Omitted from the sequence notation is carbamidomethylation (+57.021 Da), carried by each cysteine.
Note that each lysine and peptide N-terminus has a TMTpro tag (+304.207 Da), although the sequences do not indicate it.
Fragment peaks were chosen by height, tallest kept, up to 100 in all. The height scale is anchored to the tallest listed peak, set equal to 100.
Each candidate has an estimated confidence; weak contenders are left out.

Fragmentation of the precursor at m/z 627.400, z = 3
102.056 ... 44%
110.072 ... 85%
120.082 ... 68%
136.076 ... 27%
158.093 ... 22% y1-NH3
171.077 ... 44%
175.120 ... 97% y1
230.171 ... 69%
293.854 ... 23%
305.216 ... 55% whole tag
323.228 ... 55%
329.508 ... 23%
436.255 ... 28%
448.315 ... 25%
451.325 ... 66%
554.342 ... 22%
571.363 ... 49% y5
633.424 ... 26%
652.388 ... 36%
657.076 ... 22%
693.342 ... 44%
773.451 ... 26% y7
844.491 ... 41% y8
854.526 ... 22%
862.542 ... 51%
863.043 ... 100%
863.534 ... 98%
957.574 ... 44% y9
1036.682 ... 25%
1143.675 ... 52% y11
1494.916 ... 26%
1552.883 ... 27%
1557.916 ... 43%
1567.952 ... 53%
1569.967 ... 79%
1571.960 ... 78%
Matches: {"KSVLATTPVSLR": "secure, 99%"}
Formula: C72[13C]14H152N18[15N]4O23 | Matched intensity: 23% | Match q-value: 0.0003 | Species: Mus musculus | Measured neutral mass: 1879.178 Da | Stretches of unproven order: S2-V3, P8-L11

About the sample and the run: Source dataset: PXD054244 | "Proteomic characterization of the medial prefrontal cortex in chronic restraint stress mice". Sampled organism(s): Mus musculus. Conditions of this sample: material: medial prefrontal cortex. The digest was prepared with trypsin. The mass spectrometer used for acquisition was Orbitrap Fusion Lumos.